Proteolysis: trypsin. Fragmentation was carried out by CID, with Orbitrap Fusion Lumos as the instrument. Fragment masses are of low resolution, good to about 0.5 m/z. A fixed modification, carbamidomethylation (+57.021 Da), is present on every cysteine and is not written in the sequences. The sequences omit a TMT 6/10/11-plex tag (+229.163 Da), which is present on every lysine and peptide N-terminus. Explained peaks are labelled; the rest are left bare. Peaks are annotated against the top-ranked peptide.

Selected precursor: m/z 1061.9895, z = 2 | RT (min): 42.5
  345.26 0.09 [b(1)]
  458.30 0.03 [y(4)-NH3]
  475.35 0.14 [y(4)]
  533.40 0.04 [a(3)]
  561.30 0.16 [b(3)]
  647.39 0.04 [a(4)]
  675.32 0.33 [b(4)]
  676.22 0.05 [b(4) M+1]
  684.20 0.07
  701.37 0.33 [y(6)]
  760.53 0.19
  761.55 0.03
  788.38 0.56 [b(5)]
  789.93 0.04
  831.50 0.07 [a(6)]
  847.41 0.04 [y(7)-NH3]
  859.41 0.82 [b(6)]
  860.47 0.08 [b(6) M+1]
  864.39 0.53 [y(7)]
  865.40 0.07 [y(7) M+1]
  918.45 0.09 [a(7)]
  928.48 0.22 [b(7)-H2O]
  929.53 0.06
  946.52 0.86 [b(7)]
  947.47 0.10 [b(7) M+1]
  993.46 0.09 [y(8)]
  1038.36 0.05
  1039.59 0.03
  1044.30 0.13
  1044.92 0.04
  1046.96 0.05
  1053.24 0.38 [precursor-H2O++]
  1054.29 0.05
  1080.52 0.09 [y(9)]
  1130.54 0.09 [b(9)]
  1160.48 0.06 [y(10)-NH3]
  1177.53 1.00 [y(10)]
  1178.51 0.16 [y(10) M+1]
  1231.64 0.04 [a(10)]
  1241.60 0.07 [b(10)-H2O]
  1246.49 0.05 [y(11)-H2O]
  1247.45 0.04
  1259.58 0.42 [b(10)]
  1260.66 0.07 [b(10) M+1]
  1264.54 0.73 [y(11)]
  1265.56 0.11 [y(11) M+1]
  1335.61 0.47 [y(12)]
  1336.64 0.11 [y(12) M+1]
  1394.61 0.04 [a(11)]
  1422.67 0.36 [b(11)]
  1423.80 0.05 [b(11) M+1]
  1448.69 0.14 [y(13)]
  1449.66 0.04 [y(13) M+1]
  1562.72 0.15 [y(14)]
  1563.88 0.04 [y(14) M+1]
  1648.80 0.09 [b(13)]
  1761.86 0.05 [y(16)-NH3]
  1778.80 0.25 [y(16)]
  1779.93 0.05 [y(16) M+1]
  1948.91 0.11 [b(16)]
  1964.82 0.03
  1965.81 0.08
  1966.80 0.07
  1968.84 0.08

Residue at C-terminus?
Arginine [R].

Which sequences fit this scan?
DSENLASPSEYPENGER
Probability: 0.99

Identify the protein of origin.
Nuclear pore complex protein Nup98-Nup96 (NUP98, P52948), residues 617 to 633.

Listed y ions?
y4, y6, y7, y8, y9, y10, y11, y12, y13, y14 and y16.

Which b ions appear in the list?
b1, b3, b4, b5, b6, b7, b9, b10, b11, b13 and b16.

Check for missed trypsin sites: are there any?
Zero missed sites.